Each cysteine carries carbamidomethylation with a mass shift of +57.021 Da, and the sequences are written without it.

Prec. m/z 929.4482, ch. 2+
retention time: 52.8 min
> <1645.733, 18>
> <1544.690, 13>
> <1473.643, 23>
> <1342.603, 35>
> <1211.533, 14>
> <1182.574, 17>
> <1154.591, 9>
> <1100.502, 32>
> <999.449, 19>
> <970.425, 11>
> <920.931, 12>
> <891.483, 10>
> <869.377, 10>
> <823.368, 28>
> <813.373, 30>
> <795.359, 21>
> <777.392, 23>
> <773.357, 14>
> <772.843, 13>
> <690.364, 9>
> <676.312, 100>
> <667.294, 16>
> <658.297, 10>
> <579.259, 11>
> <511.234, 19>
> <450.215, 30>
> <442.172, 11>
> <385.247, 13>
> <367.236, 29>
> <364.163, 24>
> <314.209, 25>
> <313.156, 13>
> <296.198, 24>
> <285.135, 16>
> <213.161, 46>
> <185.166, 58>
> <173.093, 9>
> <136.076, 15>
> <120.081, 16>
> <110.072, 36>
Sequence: VLTAMNQTWHPEHFF (confidence 99%)
Mods: none | Elemental formula: C87H120N22O22S | Monoisotopic mass: 1856.8668 Da | Precursor error: +8.1 ppm | Backbone bonds with an ion: 11 of 14 | Protein match: Leupaxin (LPXN, O60711) | Position in protein: 222-236 | Taxon: Homo sapiens | Residues whose order the peaks leave open: V1-L2, N6-Q7
What each peak is:
> <1645.733, 18> (y13)
> <1544.690, 13> (y12)
> <1473.643, 23> (y11)
> <1342.603, 35> (y10)
> <1211.533, 14> (y9-NH3)
> <1182.574, 17> (b10)
> <1154.591, 9> (?)
> <1100.502, 32> (y8)
> <999.449, 19> (y7)
> <970.425, 11> (?)
> <920.931, 12> (prec-NH3^2)
> <891.483, 10> (?)
> <869.377, 10> (?)
> <823.368, 28> (y13^2)
> <813.373, 30> (y6)
> <795.359, 21> (y6-H2O)
> <777.392, 23> (?)
> <773.357, 14> (?)
> <772.843, 13> (y12^2)
> <690.364, 9> (?)
> <676.312, 100> (y5)
> <667.294, 16> (?)
> <658.297, 10> (y5-H2O)
> <579.259, 11> (y4)
> <511.234, 19> (PEHF internal)
> <450.215, 30> (y3)
> <442.172, 11> (?)
> <385.247, 13> (b4)
> <367.236, 29> (b4-H2O)
> <364.163, 24> (HPE internal)
> <314.209, 25> (b3)
> <313.156, 13> (y2)
> <296.198, 24> (b3-H2O)
> <285.135, 16> (HF internal)
> <213.161, 46> (b2)
> <185.166, 58> (a2)
> <173.093, 9> (TA internal)
> <136.076, 15> (?)
> <120.081, 16> (immonium F)
> <110.072, 36> (immonium H)

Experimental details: organism=Homo sapiens. Which fragmentation method? HCD.